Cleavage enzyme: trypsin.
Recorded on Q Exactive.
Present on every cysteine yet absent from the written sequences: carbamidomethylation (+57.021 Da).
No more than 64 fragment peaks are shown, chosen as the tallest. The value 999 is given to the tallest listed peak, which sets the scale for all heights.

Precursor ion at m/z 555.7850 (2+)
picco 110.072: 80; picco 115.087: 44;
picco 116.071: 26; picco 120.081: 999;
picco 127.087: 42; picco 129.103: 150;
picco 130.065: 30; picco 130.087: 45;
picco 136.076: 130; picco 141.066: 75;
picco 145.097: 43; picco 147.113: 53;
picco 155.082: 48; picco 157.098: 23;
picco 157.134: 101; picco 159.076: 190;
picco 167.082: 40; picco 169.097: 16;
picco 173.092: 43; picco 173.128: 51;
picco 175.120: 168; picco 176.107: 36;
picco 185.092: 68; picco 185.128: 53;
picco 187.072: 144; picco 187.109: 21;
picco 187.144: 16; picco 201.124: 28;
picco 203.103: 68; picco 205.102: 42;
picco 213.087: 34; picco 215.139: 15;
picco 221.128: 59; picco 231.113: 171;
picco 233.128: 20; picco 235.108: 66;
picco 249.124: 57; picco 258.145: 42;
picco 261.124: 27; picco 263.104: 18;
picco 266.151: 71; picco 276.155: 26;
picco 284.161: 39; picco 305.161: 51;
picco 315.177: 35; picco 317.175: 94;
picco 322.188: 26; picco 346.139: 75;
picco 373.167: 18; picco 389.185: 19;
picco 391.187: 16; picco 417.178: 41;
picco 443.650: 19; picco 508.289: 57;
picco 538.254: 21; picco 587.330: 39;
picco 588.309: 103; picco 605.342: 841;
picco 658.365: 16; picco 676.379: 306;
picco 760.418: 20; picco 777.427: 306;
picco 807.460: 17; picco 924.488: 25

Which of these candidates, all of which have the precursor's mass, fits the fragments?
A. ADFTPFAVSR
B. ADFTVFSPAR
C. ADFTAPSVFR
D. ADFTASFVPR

Option C. The number of matched b and y ions is 5 for A, 5 for B, 8 for C and 6 for D.

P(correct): 99%
Fragment ions: y1 (175.12), y2 (322.19), y4 (508.29), y5 (605.34), y6 (676.38), y7 (777.43), y8 (924.49), b2 (187.07), y2-NH3 (305.16), y5-H2O (587.33), y6-H2O (658.37), b4-H2O (417.18), a2 (159.08), internal TA-CO (145.10), internal TA-H2O (155.08), internal PS-CO (157.10), internal PS-H2O (167.08), internal AP (169.10), internal TA (173.09), internal PS (185.09), internal SV (187.11), internal FT-CO (221.13), internal FT-H2O (231.11), internal DF-CO (235.11), internal FT (249.12), internal DF (263.10), internal PSV-H2O (266.15), internal PSV (284.16), imm F (120.08)